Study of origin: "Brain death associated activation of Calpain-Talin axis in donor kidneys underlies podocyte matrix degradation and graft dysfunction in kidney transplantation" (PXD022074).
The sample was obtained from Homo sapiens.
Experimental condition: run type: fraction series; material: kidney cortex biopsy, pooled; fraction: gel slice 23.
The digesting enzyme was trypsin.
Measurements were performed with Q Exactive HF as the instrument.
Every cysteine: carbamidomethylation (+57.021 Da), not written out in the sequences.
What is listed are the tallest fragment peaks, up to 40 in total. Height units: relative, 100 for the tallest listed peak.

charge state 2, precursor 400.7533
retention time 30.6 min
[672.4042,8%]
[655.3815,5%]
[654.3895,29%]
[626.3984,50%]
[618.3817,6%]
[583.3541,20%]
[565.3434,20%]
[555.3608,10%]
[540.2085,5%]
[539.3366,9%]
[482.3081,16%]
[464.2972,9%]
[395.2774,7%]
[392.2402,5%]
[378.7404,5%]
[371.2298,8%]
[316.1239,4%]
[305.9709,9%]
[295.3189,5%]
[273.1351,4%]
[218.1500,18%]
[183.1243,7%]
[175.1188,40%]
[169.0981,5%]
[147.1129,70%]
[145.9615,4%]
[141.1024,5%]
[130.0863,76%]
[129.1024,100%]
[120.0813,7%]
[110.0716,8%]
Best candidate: [Delta:H(2)C(2)]-RVISTAK (probable, 90%)
Calculated mass: 799.4916 Da
Matched intensity: 77%
Cleavages seen: 5 of 6
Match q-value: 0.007
Organism: Homo sapiens
Precursor neutral mass: 799.492 Da
What each peak is:
[672.4042,8%] <unassigned>
[655.3815,5%] <unassigned>
[654.3895,29%] <b6>
[626.3984,50%] <a6>
[618.3817,6%] <y6>
[583.3541,20%] <b5>
[565.3434,20%] <b5-H2O>
[555.3608,10%] <a5>
[540.2085,5%] <unassigned>
[539.3366,9%] <unassigned>
[482.3081,16%] <b4>
[464.2972,9%] <b4-H2O>
[395.2774,7%] <b3>
[392.2402,5%] <precursor-NH3++>
[378.7404,5%] <unassigned>
[371.2298,8%] <unassigned>
[316.1239,4%] <unassigned>
[305.9709,9%] <unassigned>
[295.3189,5%] <unassigned>
[273.1351,4%] <unassigned>
[218.1500,18%] <y2>
[183.1243,7%] <b1>
[175.1188,40%] <unassigned>
[169.0981,5%] <unassigned>
[147.1129,70%] <y1>
[145.9615,4%] <unassigned>
[141.1024,5%] <unassigned>
[130.0863,76%] <y1-NH3>
[129.1024,100%] <y1-H2O>
[120.0813,7%] <unassigned>
[110.0716,8%] <unassigned>